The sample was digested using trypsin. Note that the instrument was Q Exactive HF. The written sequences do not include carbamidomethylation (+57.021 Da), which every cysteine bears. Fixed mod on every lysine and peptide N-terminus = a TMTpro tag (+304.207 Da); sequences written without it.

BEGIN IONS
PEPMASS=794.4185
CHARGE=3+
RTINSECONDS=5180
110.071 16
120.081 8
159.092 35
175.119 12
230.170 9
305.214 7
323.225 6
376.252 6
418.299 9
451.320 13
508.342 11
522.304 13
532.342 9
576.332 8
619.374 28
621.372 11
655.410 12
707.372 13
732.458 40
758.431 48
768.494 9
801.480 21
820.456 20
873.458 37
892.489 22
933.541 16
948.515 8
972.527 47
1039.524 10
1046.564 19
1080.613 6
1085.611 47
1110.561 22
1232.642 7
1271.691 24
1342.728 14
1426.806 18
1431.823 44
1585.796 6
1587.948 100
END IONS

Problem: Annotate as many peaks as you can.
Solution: H immonium = 110.071 | W immonium = 159.092 | y1 = 175.119 | whole tag = 305.214 | b1 = 418.299 | y4 = 522.304 | b2 = 532.342 | b3 = 619.374 | y5 = 621.372 | b4 = 732.458 | y6 = 758.431 | y7 = 873.458 | b5 = 892.489 | y8 = 972.527 | b6 = 1039.524 | b7-CH4SO = 1046.564 | y9 = 1085.611 | b7 = 1110.561 | b8-CH4SO = 1232.642 | y10 = 1271.691 | y11 = 1342.728 | y13-CH4SO = 1585.796

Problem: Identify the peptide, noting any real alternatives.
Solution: LNSLCM(+15.99)AWLVDHVYAIR (99%)

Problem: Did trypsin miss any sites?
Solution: Missed sites: 0.

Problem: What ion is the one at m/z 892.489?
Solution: The ion observed at m/z 892.489 is b5. It represents the first 5 residues (LNSLC), charge 1+.

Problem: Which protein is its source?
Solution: Serine/threonine-protein phosphatase 2A 65 kDa regulatory subunit A beta isoform (Ppp2r1b, Q4QQT4), residues 455 to 471 (shared; other genes: 2).

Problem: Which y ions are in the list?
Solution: y1, y4, y5, y6, y7, y8, y9, y10 and y11.